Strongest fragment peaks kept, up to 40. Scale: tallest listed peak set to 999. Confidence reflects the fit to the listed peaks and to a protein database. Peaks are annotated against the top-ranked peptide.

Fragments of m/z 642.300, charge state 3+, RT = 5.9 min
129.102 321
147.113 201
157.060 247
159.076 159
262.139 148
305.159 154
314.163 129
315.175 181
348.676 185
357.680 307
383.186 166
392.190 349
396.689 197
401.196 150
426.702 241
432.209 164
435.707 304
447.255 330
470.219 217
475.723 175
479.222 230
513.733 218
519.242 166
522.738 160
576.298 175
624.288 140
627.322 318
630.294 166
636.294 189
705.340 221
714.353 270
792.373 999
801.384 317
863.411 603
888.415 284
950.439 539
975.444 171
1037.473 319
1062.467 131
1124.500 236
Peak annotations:
147.113 → y(1)
262.139 → y(2)
447.255 → y(4)
576.298 → y(5)
705.340 → y(6)
792.373 → y(7)
396.689 → y(7)++
863.411 → y(8)
432.209 → y(8)++
950.439 → y(9)
475.723 → y(9)++
1037.473 → y(10)
519.242 → y(10)++
1124.500 → y(11)
159.076 → b(2)
315.175 → b(3)
627.322 → b(6)
314.163 → b(6)++
714.353 → b(7)
357.680 → b(7)++
801.384 → b(8)
401.196 → b(8)++
888.415 → b(9)
975.444 → b(10)
1062.467 → b(11)
129.102 → y(1)-H2O
305.159 → b(6)-H2O++
348.676 → b(7)-H2O++
392.190 → b(8)-H2O++
435.707 → b(9)-H2O++
479.222 → b(10)-H2O++
522.738 → b(11)-H2O++
636.294 → precursor-H2O+++
Match: ASRPSQSSSSSASEEGKDK
Confidence in the match: near certain, 99%
PTMs: none; Backbone bonds with an ion: 14 of 18; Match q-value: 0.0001; Protein match: TPX2 C-terminal domain-containing protein (AXG93_517s1340, A0A176VI50); Protein positions: 571-589; Organism: Marchantia polymorpha; Measured neutral mass: 1923.878 Da; Stretches of unproven order: A1-S2, P4-Q6, G16-K17

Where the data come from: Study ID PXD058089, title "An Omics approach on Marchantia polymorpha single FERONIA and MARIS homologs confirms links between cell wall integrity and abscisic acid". The sample was prepared from Marchantia polymorpha. Sample conditions: run type: fraction series; material: thallus with rhizoids; pooled conditions: Tak-1, Tak-2, Mpfer-1, Mpmri-1; extract: strong cation exchange fractionation; fraction: SCX fraction 7. Digested with trypsin. Fragmentation: HCD; instrument: Q Exactive Plus.